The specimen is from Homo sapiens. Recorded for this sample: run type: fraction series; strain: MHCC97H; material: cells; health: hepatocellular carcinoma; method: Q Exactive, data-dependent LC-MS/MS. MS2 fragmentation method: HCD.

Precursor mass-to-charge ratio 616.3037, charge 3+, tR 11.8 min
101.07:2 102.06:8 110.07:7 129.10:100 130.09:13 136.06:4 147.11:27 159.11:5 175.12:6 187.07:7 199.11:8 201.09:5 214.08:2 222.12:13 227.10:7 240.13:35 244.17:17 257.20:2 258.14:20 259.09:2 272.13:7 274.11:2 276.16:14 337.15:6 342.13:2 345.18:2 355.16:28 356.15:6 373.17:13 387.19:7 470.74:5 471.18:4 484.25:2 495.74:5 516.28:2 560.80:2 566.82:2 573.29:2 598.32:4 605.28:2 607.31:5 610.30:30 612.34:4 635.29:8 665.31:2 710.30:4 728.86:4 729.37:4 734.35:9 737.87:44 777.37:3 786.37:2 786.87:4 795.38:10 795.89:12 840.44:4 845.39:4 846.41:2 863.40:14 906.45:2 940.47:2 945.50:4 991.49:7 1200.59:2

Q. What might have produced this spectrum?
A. EKDPEEKKEVTEEEK (99%)

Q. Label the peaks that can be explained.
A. {"147.11": "y1 +K", "276.16": "y2 +E", "635.29": "y5 +TEE", "734.35": "y6 +V", "863.40": "y7 +E", "991.49": "y8 +K", "737.87": "y12^2", "795.38": "y13^2 +D", "258.14": "b2 +EK", "373.17": "b3 +D", "786.37": "b13^2", "129.10": "y1-H2O", "130.09": "y1-NH3", "387.19": "y3-H2O", "845.39": "y7-H2O", "728.86": "y12-H2O^2", "786.87": "y13-NH3^2", "240.13": "b2-H2O", "355.16": "b3-H2O", "356.15": "b3-NH3", "227.10": "b4-NH3^2", "710.30": "b6-H2O", "777.37": "b13-H2O^2", "102.06": "a1", "345.18": "a3", "610.30": "prec-H2O^3", "257.20": "int(KK)", "259.09": "int(EE)", "342.13": "int(DPE)", "612.34": "int(PEEKK)", "729.37": "y12-H2O^2 13C", "795.89": "y13^2 13C"}